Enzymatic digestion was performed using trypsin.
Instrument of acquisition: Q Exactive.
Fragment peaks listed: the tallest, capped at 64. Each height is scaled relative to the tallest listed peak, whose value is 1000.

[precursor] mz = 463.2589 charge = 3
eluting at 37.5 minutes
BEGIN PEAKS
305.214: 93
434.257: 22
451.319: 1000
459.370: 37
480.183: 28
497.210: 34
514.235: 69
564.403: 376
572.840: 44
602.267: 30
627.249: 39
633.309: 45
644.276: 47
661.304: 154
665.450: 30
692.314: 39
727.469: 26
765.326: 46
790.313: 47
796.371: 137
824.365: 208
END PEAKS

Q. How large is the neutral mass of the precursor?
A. Result 1386.755 Da; calc: (m/z − 1.00728) × 3.

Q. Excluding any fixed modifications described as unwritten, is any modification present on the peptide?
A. Yes. Modification entry: a TMTpro tag on K8.

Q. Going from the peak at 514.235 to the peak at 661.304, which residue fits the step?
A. It works out to 147.069, which fits phenylalanine (F) (residue mass 147.068).

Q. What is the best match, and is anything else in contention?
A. NENRFYLK[TMTpro] - high

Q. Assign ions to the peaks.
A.
305.21	cleaved tag
451.32	y1
497.21	b4-NH3
514.24	b4
564.40	y2
572.84	y6++
633.31	a5
644.28	b5-NH3
661.30	b5
727.47	y3
796.37	a6
824.37	b6